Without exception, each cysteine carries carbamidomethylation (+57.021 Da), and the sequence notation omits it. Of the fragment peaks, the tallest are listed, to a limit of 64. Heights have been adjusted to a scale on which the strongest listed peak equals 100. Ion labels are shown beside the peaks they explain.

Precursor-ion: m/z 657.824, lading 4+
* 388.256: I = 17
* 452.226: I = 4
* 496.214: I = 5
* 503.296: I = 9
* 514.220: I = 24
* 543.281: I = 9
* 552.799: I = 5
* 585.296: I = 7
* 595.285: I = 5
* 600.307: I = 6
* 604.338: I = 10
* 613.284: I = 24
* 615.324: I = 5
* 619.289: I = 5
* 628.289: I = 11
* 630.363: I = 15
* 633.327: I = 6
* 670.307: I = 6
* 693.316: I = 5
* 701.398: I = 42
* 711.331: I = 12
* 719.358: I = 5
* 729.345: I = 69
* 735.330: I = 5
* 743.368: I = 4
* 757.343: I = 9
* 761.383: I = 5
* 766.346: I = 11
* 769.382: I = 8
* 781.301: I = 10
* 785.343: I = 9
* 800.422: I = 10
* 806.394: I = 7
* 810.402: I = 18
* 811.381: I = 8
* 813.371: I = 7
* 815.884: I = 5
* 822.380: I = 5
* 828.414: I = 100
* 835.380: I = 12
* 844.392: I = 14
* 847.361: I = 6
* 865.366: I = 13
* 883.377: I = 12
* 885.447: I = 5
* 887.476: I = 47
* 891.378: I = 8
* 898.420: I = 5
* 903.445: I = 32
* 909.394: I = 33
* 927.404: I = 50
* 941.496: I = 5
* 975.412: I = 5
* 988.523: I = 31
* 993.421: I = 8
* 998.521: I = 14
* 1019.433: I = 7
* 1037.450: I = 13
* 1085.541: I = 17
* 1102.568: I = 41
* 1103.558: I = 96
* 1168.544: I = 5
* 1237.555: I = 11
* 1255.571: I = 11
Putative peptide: unidentified
Neutral mass: 2627.267 Da

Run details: The biological source of the sample is Arabidopsis thaliana. Sample conditions: strain: Col-0; time: 2.5 weeks growth; medium: soil, 16 hour photoperiod. Peptides were generated by digestion with trypsin. Instrument: Q Exactive.